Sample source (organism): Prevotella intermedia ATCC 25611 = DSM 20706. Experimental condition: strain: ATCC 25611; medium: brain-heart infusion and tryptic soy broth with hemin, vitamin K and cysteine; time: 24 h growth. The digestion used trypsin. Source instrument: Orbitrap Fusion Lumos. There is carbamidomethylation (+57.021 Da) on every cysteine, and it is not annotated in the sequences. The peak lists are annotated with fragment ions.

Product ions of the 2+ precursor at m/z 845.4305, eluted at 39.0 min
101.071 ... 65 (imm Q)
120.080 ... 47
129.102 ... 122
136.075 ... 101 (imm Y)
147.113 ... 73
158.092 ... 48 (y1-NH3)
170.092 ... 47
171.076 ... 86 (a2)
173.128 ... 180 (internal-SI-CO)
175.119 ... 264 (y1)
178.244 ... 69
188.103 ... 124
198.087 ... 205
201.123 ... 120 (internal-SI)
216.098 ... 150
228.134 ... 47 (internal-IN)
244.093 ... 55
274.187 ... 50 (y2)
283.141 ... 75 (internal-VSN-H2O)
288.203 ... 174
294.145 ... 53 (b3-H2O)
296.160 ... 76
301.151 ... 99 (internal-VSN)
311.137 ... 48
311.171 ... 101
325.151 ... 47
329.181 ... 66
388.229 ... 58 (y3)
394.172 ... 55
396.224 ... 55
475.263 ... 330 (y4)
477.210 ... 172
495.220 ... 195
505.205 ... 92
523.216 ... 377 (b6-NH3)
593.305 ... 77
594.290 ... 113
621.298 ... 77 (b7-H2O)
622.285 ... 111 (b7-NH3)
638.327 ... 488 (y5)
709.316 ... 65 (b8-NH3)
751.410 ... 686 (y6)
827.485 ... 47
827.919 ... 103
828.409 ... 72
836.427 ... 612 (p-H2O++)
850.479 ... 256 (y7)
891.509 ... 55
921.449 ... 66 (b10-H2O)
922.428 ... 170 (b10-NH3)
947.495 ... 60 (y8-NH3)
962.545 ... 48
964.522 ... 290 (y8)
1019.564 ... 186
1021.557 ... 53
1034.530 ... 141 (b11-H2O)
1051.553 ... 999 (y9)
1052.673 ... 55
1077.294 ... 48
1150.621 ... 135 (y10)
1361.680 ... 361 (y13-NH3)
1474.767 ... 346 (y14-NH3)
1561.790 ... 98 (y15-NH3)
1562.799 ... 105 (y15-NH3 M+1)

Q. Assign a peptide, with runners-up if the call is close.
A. [-17.0265]-QSINGGVSNVLYSNVR (high)

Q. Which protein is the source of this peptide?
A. SusC/RagA family protein (CTM46_02920, A0A2D3LIW4), residues 1054 to 1069; the same sequence is also encoded elsewhere (other genes: 4).

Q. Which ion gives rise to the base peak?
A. m/z 1051.553 is labelled y9, which refers to the last 9 residues (SNVLYSNVR), charge 1+.